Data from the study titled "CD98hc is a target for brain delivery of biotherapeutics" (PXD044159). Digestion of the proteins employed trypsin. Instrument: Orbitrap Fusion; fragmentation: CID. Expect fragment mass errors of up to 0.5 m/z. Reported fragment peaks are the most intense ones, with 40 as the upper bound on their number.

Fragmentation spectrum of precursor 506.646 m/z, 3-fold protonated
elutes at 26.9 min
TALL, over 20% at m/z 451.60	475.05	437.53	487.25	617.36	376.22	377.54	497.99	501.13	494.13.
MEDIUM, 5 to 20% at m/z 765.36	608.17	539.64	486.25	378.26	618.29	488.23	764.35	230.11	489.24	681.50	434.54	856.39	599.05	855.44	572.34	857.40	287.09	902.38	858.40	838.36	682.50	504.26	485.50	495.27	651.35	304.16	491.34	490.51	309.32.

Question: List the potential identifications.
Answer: {"FRHPLLHIQK(tmt)": "confident"}

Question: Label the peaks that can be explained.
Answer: 287.09 -> b2-NH3 | 304.16 -> b2 | 309.32 -> y3++ | 376.22 -> y1 | 434.54 -> y5++ | 451.60 -> b7++ | 486.25 -> y2-H2O | 487.25 -> y2-NH3 | 488.23 -> y2-NH3 isotope | 504.26 -> y2 | 539.64 -> y7++ | 608.17 -> y8++ | 617.36 -> y3 | 618.29 -> y3 isotope | 651.35 -> b5 | 764.35 -> b6

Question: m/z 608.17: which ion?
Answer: Peak m/z 608.17 -> y8++: the last 8 residues (HPLLHIQK), charge 2+.

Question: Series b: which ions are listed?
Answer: b2, b5, b6 and b7.

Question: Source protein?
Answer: Endoplasmic reticulum resident protein 44 (ERP44, Q9BS26), residues 304 to 313.

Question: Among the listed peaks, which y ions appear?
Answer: y1, y2, y3, y5, y7 and y8.